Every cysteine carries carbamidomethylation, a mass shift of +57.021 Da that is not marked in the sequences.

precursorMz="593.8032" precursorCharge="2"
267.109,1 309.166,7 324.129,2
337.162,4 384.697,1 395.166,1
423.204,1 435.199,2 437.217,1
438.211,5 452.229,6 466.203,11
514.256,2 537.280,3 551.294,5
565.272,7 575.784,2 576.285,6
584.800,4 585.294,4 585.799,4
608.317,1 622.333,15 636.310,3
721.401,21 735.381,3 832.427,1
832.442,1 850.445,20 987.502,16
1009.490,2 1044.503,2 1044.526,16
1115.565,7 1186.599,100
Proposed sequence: AAGHEVAVYNR (confidence 99%)
Error: +2.3 ppm; Explained intensity: 95%; Source protein: 3-hydroxyisobutyrate dehydrogenase (CCNA_01645, A0A0H3C9X7); Protein positions: 21-31; Taxon: Caulobacter vibrioides; Measured neutral mass: 1185.592 Da
Assigned peaks:
267.109  internal HE
309.166  a4
324.129  internal GHE
337.162  b4
395.166  internal AGHE
435.199  y3-NH3
437.217  internal HEVA
438.211  a5
452.229  y3
466.203  b5
514.256  y9-NH3(2+)
537.280  a6
551.294  y4
565.272  b6
584.800  p-H2O(2+)
585.294  p-NH3(2+)
585.799  p-NH3(2+)+i
608.317  a7
622.333  y5
636.310  b7
721.401  y6
735.381  b8
832.427  y7-H2O
850.445  y7
987.502  y8
1044.526  y9
1115.565  y10
1186.599  p

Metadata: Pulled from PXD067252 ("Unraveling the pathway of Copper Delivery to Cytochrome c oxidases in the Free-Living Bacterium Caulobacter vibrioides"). Taxonomy: Caulobacter vibrioides NA1000. Recorded for this sample: strain: NA1000; material: whole cells. Proteolytic enzyme: trypsin. The mass spectrometer was timsTOF Pro.